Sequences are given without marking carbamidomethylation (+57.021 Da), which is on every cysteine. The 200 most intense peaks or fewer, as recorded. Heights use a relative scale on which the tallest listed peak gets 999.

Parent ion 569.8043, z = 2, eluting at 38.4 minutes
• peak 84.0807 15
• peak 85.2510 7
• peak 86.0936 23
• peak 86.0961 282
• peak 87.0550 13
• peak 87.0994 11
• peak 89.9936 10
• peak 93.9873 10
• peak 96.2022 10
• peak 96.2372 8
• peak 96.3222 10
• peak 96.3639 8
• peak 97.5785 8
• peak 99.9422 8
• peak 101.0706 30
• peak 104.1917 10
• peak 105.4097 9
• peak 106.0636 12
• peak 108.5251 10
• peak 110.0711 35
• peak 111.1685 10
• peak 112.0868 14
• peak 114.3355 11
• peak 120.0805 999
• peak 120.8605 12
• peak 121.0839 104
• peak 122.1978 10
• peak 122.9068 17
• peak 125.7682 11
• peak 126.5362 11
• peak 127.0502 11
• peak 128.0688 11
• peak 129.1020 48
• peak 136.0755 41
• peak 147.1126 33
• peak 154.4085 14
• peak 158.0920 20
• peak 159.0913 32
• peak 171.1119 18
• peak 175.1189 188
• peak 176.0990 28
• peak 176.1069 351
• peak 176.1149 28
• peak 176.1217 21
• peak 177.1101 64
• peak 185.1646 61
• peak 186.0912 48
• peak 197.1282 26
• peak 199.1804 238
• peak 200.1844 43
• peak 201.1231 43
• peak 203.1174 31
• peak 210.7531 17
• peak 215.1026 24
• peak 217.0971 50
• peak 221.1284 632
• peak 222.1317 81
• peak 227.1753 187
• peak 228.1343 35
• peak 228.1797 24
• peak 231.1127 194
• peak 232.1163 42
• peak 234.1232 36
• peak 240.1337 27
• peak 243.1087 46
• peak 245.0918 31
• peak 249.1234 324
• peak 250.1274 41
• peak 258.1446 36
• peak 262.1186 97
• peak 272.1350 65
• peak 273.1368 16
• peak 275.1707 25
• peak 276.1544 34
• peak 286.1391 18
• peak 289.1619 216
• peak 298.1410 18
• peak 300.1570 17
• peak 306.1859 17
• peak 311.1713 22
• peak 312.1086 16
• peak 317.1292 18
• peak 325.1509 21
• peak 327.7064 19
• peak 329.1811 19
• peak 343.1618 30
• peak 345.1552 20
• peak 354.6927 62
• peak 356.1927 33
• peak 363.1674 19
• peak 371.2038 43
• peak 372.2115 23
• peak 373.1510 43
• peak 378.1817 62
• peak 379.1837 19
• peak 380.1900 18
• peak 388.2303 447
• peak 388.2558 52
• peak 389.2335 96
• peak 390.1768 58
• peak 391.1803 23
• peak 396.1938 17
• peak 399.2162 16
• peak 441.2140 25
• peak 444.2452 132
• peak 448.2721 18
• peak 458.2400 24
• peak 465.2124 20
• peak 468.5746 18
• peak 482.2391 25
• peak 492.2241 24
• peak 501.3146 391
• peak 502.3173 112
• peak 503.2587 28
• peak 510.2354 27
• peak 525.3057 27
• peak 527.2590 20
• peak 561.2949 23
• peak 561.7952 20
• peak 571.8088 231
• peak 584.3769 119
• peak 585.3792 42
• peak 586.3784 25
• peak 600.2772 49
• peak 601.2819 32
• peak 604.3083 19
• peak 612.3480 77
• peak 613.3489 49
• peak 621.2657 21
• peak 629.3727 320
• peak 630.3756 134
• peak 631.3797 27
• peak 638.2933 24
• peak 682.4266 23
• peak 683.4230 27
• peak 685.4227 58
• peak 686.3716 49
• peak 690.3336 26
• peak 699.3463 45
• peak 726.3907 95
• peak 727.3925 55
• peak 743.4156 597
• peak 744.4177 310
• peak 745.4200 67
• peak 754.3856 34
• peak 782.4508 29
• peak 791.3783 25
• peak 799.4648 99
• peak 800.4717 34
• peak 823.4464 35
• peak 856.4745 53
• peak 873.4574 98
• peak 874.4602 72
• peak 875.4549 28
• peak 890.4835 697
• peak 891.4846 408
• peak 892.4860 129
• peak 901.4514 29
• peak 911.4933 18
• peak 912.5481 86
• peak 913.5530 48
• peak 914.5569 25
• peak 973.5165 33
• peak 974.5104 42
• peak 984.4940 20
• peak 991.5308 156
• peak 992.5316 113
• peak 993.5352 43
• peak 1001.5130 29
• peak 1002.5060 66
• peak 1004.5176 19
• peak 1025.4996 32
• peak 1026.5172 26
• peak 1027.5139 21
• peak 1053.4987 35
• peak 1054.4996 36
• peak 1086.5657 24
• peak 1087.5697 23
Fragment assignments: 175.1189 = y1 +R, 289.1619 = y2 +N, 388.2303 = y3 +V, 501.3146 = y4 +I, 629.3727 = y5 +Q, 743.4156 = y6 +N, 890.4835 = y7 +F, 991.5308 = y8 +T, 249.1234 = b2 +FT, 396.1938 = b3 +F, 510.2354 = b4 +N, 638.2933 = b5 +Q, 158.0920 = y1-17, 272.1350 = y2-17, 371.2038 = y3-17, 612.3480 = y5-17, 726.3907 = y6-17, 873.4574 = y7-17, 973.5165 = y8-18, 974.5104 = y8-17, 231.1127 = b2-18, 378.1817 = b3-18, 492.2241 = b4-18, 621.2657 = b5-17, 221.1284 = a2, 482.2391 = a4, 561.2949 = prec-17^2, 234.1232 = internal FN-28, 243.1087 = internal NQ, 262.1186 = internal FN, 345.1552 = internal TFN-18, 356.1927 = internal NQI, 363.1674 = internal TFN, 390.1768 = internal FNQ, 503.2587 = internal FNQI, 86.0961 = imm L/I, 87.0550 = imm N, 101.0706 = imm Q, 112.0868 = imm R-17, 120.0805 = imm F, 87.0994 = imm L/I 13C, 121.0839 = imm F 13C, 222.1317 = a2 13C, 232.1163 = b2-18 13C, 250.1274 = b2 13C, 273.1368 = y2-17 13C, 379.1837 = b3-18 13C, 389.2335 = y3 13C, 391.1803 = internal FNQ 13C, 502.3173 = y4 13C, 561.7952 = prec-17^2 13C, 613.3489 = y5-17 13C, 630.3756 = y5 13C, 631.3797 = y5 13C2, 727.3925 = y6-17 13C, 744.4177 = y6 13C, 745.4200 = y6 13C2, 874.4602 = y7-17 13C, 891.4846 = y7 13C, 892.4860 = y7 13C2, 992.5316 = y8 13C, 993.5352 = y8 13C2
Top candidate: FTFNQIVNR
Confidence: very high
Precursor error: +0.8 ppm; Measured neutral mass: 1137.594 Da
Further peaks fit a co-eluting peptide: LLLNTPVIQK [z=2] - 147.1126 = y1, 227.1753 = b2, 275.1707 = y2, 388.2558 = y3, 584.3769 = y5, 685.4227 = y6, 799.4648 = y7, 912.5481 = y8

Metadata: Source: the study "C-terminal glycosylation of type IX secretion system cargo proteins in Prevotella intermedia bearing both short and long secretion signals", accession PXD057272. Species of origin: Prevotella intermedia ATCC 25611 = DSM 20706. Recorded for this sample: strain: ATCC 25611; medium: brain-heart infusion and tryptic soy broth with hemin, vitamin K and cysteine; time: 24 h growth. Digestion was done with trypsin. MS used: Orbitrap Fusion Lumos.